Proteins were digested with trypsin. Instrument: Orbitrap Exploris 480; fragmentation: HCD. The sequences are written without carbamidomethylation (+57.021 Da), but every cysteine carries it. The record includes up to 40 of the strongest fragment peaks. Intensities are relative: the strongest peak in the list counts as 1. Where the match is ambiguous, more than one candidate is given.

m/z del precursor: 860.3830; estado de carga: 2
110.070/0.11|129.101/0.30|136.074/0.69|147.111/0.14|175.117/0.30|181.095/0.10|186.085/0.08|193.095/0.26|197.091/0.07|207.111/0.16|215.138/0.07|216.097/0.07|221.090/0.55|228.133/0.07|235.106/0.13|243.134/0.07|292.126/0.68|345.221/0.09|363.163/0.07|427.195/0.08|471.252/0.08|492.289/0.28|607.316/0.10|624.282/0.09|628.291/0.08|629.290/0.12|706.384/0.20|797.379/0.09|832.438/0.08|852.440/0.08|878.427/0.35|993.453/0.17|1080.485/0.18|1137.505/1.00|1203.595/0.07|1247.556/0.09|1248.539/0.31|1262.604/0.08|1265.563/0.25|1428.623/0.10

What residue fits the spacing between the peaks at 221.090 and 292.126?
The residue matching the gap of 71.036 is alanine (A), residue mass 71.037.

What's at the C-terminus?
Residue: arginine (R).

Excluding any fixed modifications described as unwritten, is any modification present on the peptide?
Modifications to report: none.

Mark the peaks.
- 1137.505: y11
- 136.074: Y immonium
- 292.126: b3
- 221.090: b2
- 878.427: y8
- 1248.539: y12-NH3
- 175.117: y1
- 492.289: y4
- 193.095: a2
- 1265.563: y12
- 706.384: y6
- 1080.485: y10
- 993.453: y9
- 207.111: YA-CO internal
- 235.106: YA internal
- 1428.623: y13
- 607.316: y5
- 624.282: y12-H2O++
- 345.221: y3
- 1247.556: y12-H2O
- 186.085: QG internal
- 363.163: AYQ internal

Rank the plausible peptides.
GYAYQGSDGDVDFAVR
Probability: 0.99

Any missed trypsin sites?
No site was missed.

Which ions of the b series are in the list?
b2 and b3.

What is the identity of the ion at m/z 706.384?
At m/z 706.384 the ion is y6, which denotes the last 6 residues (VDFAVR), charge 1+.